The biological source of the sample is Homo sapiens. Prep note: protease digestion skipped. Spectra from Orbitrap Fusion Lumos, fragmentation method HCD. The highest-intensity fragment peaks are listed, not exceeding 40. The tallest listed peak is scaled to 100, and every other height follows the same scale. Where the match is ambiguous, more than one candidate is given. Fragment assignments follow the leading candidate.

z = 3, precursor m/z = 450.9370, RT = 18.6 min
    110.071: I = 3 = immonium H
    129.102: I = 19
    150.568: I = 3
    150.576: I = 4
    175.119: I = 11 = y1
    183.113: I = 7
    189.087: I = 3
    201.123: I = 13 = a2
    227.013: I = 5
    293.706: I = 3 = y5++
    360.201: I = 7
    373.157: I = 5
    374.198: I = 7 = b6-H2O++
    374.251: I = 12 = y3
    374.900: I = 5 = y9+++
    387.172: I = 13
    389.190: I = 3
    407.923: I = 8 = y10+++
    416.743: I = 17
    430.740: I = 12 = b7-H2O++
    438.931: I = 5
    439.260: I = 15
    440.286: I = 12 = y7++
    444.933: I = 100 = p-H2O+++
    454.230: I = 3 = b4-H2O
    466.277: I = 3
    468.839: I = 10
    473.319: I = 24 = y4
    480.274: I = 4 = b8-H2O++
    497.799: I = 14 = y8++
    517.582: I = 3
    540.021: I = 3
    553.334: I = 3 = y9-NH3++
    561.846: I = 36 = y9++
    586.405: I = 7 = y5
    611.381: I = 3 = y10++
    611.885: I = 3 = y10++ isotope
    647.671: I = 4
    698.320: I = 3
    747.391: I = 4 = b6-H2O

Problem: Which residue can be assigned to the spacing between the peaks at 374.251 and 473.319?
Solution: The step is 99.068; valine (V) has residue mass 99.068 and matches it.

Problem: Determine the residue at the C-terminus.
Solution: Arginine, R.

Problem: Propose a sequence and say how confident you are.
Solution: EVKDRHLVAKR (prob. 0.99)